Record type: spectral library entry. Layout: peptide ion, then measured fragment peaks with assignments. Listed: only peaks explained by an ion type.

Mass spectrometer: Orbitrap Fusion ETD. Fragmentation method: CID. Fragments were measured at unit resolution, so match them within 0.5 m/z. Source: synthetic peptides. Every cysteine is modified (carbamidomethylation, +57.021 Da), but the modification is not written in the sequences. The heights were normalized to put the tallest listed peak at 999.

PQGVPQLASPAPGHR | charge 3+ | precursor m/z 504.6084
317.7=296 (y6++)
360.7=336 (b7++)
361.3=417 (y7++)
382.2=129 (b4)
396.2=324 (b8++)
396.8=204 (y8++)
439.9=368 (b9++)
448.2=196 (y4-H2O)
466.1=249 (y4)
498.8=999 (precursor-H2O+++)
565.6=94 (y11++)
607.3=301 (b6)
608.3=107 (b6 iso1)
634.3=673 (y6)
635.3=301 (y6 iso1)
644.1=164 (y13++)
720.5=135 (b7)
721.3=402 (y7)
722.4=139 (y7 iso1)
791.4=132 (b8)
792.5=147 (y8)
878.5=105 (b9)
Conf.: 0.99

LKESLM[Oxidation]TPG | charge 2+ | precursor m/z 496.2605
173.0=221 (y2)
242.2=92 (b2)
274.1=219 (y3)
371.2=48 (b3)
403.2=79 (y4-H2O)
421.1=92 (y4)
458.3=83 (b4)
487.3=999 (precursor-H2O++)
516.1=32 (y5-H2O)
534.2=35 (y5)
571.3=145 (b5)
621.3=42 (y6)
718.3=352 (b6)
719.3=69 (b6 iso1)
732.3=48 (y7-H2O)
750.3=171 (y7)
801.4=64 (b7-H2O)
819.4=523 (b7)
820.4=115 (b7 iso1)
Conf.: 0.99

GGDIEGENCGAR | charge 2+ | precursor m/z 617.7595
230.0=53 (b3)
303.1=98 (y3)
315.1=206 (a4)
343.1=151 (b4)
444.2=127 (a5)
454.2=125 (b5-H2O)
463.1=153 (y4)
472.2=332 (b5)
503.2=130 (y9++)
529.3=57 (b6)
577.3=299 (y5)
608.5=373 (precursor-H2O++)
640.3=47 (b7-H2O)
658.2=109 (b7)
706.3=84 (y6)
755.3=48 (b8-NH3)
763.3=999 (y7)
764.3=262 (y7 iso1)
772.2=76 (b8)
874.4=50 (y8-H2O)
892.4=659 (y8)
893.4=202 (y8 iso1)
932.3=61 (b9)
1060.4=66 (b11)
Conf.: 0.99